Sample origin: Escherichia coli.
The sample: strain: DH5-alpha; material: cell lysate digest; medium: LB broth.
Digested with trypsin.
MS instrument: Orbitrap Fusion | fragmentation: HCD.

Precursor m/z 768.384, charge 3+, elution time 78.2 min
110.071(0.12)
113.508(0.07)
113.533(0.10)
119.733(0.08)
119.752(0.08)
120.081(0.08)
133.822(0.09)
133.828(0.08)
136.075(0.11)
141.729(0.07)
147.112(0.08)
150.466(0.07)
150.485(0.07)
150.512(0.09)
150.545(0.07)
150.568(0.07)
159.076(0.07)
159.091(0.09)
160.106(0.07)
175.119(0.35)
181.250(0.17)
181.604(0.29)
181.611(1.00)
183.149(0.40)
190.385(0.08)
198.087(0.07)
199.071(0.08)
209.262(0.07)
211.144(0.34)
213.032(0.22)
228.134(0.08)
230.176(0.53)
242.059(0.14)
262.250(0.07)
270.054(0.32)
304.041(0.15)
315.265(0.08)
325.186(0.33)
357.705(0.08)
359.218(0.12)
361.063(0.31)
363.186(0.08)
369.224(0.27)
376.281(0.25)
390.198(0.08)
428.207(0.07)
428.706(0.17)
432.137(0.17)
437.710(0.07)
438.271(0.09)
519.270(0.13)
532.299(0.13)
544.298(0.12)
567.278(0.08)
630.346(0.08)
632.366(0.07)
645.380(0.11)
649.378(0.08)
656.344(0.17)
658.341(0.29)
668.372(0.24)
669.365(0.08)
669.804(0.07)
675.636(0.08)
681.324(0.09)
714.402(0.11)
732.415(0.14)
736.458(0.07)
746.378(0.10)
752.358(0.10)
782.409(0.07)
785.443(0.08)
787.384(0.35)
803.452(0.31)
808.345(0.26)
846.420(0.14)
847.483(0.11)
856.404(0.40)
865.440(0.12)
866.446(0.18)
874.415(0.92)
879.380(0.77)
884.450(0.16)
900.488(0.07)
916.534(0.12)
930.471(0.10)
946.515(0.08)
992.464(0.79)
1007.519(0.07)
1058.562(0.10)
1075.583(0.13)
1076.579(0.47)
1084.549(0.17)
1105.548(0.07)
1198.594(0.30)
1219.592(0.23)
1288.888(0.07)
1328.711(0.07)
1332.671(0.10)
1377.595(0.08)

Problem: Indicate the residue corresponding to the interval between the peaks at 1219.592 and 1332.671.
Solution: Gap: 113.079 | Match: leucine or isoleucine (L/I) | Residue mass: 113.084

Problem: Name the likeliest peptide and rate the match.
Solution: [+229.1629]-EQGNESPLNIIAC[+57.0215]ENMVR
Confidence in the match: 99%

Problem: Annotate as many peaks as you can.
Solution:
| m/z | ion |
|---|---|
| 175.119 | y1 |
| 325.186 | int. PLN |
| 359.218 | b1 |
| 438.271 | int. PLNI |
| 519.270 | y4 |
| 544.298 | b3 |
| 658.341 | b4 |
| 787.384 | b5 |
| 808.345 | y6 |
| 846.420 | a6 |
| 856.404 | b6-H2O |
| 874.415 | b6 |
| 879.380 | y7 |
| 992.464 | y8 |
| 1084.549 | b8 |
| 1105.548 | y9 |
| 1198.594 | b9 |
| 1219.592 | y10 |
| 1332.671 | y11 |